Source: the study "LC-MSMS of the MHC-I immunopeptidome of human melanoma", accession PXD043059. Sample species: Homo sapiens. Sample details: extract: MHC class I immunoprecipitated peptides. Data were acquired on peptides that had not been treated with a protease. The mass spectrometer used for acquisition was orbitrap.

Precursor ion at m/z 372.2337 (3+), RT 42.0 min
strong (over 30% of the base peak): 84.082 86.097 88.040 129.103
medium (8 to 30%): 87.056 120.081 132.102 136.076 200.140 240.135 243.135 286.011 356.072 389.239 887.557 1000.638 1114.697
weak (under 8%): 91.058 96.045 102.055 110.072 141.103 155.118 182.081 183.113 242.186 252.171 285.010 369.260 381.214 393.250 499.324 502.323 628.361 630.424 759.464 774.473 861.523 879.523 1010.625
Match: NLKEKIKEL (0.65); KINKELEKL (0.35)
More than one sequence is compatible with the scan.
Precursor neutral mass: 1113.679 Da
Matched peaks (best match): imm(K-NH3) 84.082; imm(L/I) 86.097; a1 87.056; imm(E) 102.055; y1 132.102; a2 200.140; internal LK 242.186; b4 2+ 243.135; y3 389.239; internal LKEK 499.324; y4 502.323; y5 630.424; y6 759.464; y7 887.557; y8 1000.638